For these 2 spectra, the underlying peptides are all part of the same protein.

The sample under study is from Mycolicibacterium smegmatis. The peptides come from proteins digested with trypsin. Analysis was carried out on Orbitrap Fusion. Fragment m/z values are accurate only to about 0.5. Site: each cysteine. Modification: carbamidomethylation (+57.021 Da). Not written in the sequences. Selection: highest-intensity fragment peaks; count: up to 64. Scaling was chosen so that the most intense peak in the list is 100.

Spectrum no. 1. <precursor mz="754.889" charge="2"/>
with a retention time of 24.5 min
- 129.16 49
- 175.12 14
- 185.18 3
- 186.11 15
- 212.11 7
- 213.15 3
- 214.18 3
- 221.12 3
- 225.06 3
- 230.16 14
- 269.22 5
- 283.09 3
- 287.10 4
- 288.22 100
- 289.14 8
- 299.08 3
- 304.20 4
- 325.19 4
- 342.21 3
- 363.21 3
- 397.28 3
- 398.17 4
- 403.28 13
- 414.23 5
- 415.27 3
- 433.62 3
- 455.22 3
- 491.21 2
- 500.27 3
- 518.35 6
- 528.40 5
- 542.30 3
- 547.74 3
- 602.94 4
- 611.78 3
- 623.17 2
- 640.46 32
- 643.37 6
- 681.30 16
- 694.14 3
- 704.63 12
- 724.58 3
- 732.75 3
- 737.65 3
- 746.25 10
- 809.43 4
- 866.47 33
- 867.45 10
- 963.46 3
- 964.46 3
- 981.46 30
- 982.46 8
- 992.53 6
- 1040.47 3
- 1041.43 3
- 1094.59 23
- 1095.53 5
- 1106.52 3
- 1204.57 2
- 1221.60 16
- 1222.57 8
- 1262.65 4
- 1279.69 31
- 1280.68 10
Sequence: TKGQLDGKYDDLR
Confidence in the match: 0.99
Peak assignments: 175.12 y1; 288.22 y2; 403.28 y3; 518.35 y4; 681.30 y5; 809.43 y6; 866.47 y7; 981.46 y8; 1094.59 y9; 1279.69 y11; 640.46 y11^2; 704.63 y12^2; 230.16 b2; 287.10 b3; 528.40 b5; 643.37 b6; 1106.52 b10; 1221.60 b11; 964.46 y8-NH3; 1262.65 y11-NH3; 212.11 b2-H2O; 269.22 b3-H2O; 397.28 b4-H2O; 398.17 b4-NH3; 746.25 prec-H2O^2; 867.45 y7 M+1; 982.46 y8 M+1; 1095.53 y9 M+1; 1280.68 y11 M+1

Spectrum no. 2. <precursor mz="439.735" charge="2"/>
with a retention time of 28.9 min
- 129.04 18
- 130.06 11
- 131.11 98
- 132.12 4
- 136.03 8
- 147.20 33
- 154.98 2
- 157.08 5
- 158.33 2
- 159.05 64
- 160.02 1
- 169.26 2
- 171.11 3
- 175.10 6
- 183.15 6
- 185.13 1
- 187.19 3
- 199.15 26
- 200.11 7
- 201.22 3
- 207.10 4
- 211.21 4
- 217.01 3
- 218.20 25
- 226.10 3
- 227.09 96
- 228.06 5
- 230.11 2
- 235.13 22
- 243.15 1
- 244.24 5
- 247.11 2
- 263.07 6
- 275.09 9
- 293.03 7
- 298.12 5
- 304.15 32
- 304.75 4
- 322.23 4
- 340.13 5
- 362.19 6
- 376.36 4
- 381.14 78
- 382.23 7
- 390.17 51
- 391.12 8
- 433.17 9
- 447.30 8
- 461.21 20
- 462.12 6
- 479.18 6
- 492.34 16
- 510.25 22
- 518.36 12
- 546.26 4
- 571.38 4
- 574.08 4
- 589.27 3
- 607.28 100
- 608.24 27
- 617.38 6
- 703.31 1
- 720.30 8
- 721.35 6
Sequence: SALPEYAK
Confidence in the match: 0.99
Peak assignments: 147.20 y1; 218.20 y2; 381.14 y3; 510.25 y4; 607.28 y5; 304.15 y5^2; 720.30 y6; 159.05 b2; 129.04 y1-H2O; 492.34 y4-H2O; 589.27 y5-H2O; 131.11 a2; 244.24 a3; 136.03 imm. Y; 382.23 y3 M+1; 608.24 y5 M+1

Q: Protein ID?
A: Alkyl hydroperoxide reductase AhpD (ahpD, Q50441).

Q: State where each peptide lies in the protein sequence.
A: SALPEYAK (8-15), TKGQLDGKYDDLR (87-99).

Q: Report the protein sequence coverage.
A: They cover 12% of the protein, 21 of its 177 residues.